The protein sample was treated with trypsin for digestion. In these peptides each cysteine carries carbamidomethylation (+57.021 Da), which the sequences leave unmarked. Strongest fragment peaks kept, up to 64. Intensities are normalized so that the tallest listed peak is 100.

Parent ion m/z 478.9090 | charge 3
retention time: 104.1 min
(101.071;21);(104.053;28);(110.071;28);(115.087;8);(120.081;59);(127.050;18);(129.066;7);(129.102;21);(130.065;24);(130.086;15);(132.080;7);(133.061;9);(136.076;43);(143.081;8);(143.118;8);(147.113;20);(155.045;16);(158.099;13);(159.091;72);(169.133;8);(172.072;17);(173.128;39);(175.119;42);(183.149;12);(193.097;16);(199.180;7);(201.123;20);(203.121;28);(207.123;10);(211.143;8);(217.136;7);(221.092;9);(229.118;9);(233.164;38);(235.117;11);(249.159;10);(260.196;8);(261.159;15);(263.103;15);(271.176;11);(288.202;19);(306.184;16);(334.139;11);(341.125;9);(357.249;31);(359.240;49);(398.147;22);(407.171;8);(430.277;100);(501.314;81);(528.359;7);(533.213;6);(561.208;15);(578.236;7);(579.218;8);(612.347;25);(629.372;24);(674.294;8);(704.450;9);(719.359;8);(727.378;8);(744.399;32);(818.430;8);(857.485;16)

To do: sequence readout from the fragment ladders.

In neutral form, the 3+ precursor at m/z 478.9090 has a mass of 1433.705 Da.

y ladder, read from the C-terminal end, beginning with water plus a proton (19.018):
y1 175.119: +156.101 = R
y2 288.202: +113.083 = L/I
y3 359.240: +71.038 = A
y4 430.277: +71.037 = A
y5 501.314: +71.037 = A
y6 629.372: +128.058 = Q
y7 744.399: +115.027 = D
y8 857.485: +113.086 = L/I
Final y -> MH+: 577.23 = a stretch of undetermined residues

Here is the b series, read from the N-terminus and starting from a proton (1.007):
b2 172.072: +171.065 = possibly G + N (order not shown)
b? 578.236: +406.164 = a stretch of undetermined residues

Reading, N- to C-terminus: <171.065><406.164>LDQAAALR (unresolved stretches are given as masses). Each L may be isoleucine.

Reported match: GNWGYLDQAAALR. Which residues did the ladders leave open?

171.065: GN, 171.064 by calculation
406.164: WGY, 406.164 by calculation
Total: 1433.705 Da calculated, 1433.705 Da from the precursor.

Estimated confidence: confident, 99%
Fragment ions:
  175.119 y1
  288.202 y2
  359.240 y3
  430.277 y4
  501.314 y5
  629.372 y6
  744.399 y7
  857.485 y8
  172.072 b2
  578.236 b5
  271.176 y2-NH3
  612.347 y6-NH3
  727.378 y7-NH3
  155.045 b2-NH3
  341.125 b3-NH3
  398.147 b4-NH3
  561.208 b5-NH3
  674.294 b6-NH3
  115.087 int AA-CO
  143.081 int AA
  193.097 int GY-CO
  201.123 int LD-CO
  221.092 int GY
  229.118 int LD
  407.171 int WGY
  101.071 Q immonium
  136.076 Y immonium
  159.091 W immonium